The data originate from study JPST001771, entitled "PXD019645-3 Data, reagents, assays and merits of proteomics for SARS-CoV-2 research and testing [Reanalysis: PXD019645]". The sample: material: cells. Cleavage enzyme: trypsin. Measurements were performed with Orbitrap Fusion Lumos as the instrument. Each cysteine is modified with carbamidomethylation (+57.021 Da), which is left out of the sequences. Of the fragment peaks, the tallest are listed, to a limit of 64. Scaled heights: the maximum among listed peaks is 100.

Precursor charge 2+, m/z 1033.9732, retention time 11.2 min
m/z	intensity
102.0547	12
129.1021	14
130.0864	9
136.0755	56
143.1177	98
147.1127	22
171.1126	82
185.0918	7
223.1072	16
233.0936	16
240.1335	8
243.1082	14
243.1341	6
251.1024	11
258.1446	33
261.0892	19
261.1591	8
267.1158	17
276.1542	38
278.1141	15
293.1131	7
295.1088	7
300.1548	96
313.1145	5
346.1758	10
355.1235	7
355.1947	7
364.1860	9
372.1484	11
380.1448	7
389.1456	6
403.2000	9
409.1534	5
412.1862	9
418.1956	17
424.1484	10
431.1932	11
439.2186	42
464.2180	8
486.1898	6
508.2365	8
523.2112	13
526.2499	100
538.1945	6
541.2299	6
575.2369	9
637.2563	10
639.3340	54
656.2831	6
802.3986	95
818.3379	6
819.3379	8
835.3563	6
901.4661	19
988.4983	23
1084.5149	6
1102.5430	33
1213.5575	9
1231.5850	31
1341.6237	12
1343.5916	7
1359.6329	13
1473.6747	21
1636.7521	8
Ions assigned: immonium E at 102.0547, y1-H2O at 129.1021, y1-NH3 at 130.0864, immonium Y at 136.0755, a2 at 143.1177, y1 at 147.1127, b2 at 171.1126, int SY-CO at 223.1072, int EM-CO at 233.0936, int NQ at 243.1082, int IE at 243.1341, int SY at 251.1024, y2-H2O at 258.1446, int EM at 261.0892, int MY-CO at 267.1158, y2 at 276.1542, int YN at 278.1141, int YE at 293.1131, int MY at 295.1088, b3 at 300.1548, int YLS-H2O at 346.1758, int YLS at 364.1860, int NQE at 372.1484, int SYE at 380.1448, a4 at 403.2000, int MYN at 409.1534, b4 at 431.1932, y3 at 439.2186, y4-H2O at 508.2365, y4 at 526.2499, int EMYN at 538.1945, y5 at 639.3340, y6 at 802.3986, b7-NH3 at 819.3379, y7 at 901.4661, y8 at 988.4983, y9 at 1102.5430, y10 at 1231.5850, y11-H2O at 1341.6237, y11 at 1359.6329, y12 at 1473.6747, y13 at 1636.7521
Likeliest peptide: GIEMYNQENSVYLSYEK
ID confidence: confident, 99%
Calculated mass: 2065.9303 Da
Bonds covered: 15 of 16
Precursor neutral mass: 2065.932 Da